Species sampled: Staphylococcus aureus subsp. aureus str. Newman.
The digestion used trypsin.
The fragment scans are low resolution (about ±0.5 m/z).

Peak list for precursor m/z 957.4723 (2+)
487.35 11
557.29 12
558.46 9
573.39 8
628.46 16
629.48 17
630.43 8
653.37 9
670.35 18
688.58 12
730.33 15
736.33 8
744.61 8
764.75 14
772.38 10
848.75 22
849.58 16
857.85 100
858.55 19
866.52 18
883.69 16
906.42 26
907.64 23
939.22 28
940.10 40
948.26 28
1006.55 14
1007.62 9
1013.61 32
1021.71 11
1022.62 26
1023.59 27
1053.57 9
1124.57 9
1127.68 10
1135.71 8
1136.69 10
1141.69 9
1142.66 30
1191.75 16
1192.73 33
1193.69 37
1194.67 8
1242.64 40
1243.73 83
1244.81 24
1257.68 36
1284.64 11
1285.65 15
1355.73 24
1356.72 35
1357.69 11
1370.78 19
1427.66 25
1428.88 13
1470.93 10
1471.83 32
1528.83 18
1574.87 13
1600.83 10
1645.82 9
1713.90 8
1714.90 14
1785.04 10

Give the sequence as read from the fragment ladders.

In neutral form, the 2+ precursor at m/z 957.4723 has a mass of 1912.930 Da.

Take water plus a proton (19.018) as the start and read the y series from the C-terminus:
y? 487.35: +468.33 = a gap that this step does not resolve
y? 730.33: +242.98 = a gap that may be D + K/Q, or E + N, or G + W, or R + S (this step gives no order)
y? 866.52: +136.19 = a gap that this step does not resolve
y? 1013.61: +147.09 = F
y? 1142.66: +129.05 = E
y? 1257.68: +115.02 = D
y? 1370.78: +113.10 = L/I
y? 1471.83: +101.05 = T
y? 1528.83: +57.00 = G
y? 1714.90: +186.07 = W
MH+ - last y ion: 199.04 = a gap that may be A + K/Q (this step gives no order)

Starting from a proton (1.007), the b series reads from the N-terminus:
b? 772.38: +771.37 = a gap that this step does not resolve
b? 1427.66: +655.28 = a gap that this step does not resolve
b? 1574.87: +147.21 = F
b? 1645.82: +70.95 = A
Subtract the last b ion from the whole peptide (MH+, less water): 250.11 = a gap that may be H + L/I, or S + Y (this step gives no order)

Sequence with mass gaps: <199.04>WGTLDEF<136.19><242.98>FA<250.11>. L is written for L/I.

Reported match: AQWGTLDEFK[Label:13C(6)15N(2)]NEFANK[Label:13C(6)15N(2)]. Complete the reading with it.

199.04: AQ, 199.096 by calculation
136.19: K[Label:13C(6)15N(2)], 136.109 by calculation
242.98: NE, 243.086 by calculation
250.11: NK[Label:13C(6)15N(2)], 250.152 by calculation
Total: 1912.929 Da calculated, 1912.930 Da from the precursor.

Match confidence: confident, 99%
Annotated peaks:
857.85: y14²⁺
1257.68: y10
1471.83: y12
1013.61: y8
1142.66: y9
1427.66: b12
1370.78: y11
1528.83: y13
866.52: y7
629.48: y10²⁺ or a6
730.33: y6
1714.90: y14
1574.87: b13
487.35: y4
772.38: b7
1645.82: b14
744.61: a7
736.33: y12²⁺